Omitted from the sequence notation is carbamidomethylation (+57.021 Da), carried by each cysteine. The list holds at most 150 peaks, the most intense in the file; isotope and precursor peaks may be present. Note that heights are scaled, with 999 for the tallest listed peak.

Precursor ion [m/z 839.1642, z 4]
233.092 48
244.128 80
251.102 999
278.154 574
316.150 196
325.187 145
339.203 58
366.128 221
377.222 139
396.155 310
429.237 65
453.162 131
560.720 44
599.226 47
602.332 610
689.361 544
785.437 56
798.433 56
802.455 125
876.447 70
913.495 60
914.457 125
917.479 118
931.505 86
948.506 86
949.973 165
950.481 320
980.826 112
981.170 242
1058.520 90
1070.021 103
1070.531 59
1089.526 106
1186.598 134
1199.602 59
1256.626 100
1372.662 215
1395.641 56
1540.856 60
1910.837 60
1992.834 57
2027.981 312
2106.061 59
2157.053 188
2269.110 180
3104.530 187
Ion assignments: y2 +MK = 278.154 | y3 +V = 377.222 | y5 +PQ = 602.332 | y6 +S = 689.361 | y7 +I = 802.455 | y8 +D = 917.479 | y10 +GD = 1089.526 | y12 +PW = 1372.662 | y16(2+) = 914.457 | y17(2+) +A = 949.973 | y18 +E = 2027.981 | y20 +LQ = 2269.110 | y22(2+) +DK = 1256.626 | y26(3+) = 980.826 | b2 +YS = 251.102 | y19-NH3(2+) = 1070.021 | b2-H2O = 233.092 | b3-H2O = 396.155 | internal DK = 244.128 | internal SDL = 316.150 | internal PQV = 325.187 | internal YSD = 366.128 | internal SDLI = 429.237 | internal SYSD = 453.162 | y17(2+) M+1 = 950.481 | y19-NH3(2+) M+1 = 1070.531
Best match: YSYSDLIDKLQEAGERIPWGDDISPQVMK [high, 99%]
Molecular formula: C149H229N37O49S; Calculated monoisotopic mass: 3352.6286 Da; Share of listed intensity explained: 78%; Bond coverage: 15 of 28; Protein match: Aspartate--tRNA(Asp/Asn) ligase (aspS2, A0A060HJF1); Neutral mass: 3352.628 Da; Order taken from the database: Y1-S2, S4-I7, D8-K9, L10-Q11, G14-I17, P18-W19, G20-D21, P25-Q26, M28-K29

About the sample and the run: Organism of origin: Nitrososphaera viennensis EN76. Sample details: strain: EN76; material: cells; treatment: copper limitation (TETA chelator); time: 13 days; extract: TRIzol protein extract. Digestion was done with trypsin. The spectra were recorded on Q Exactive Plus. The peak lists were processed by MaxQuant, which moves fragments of known charge to their 1+ m/z.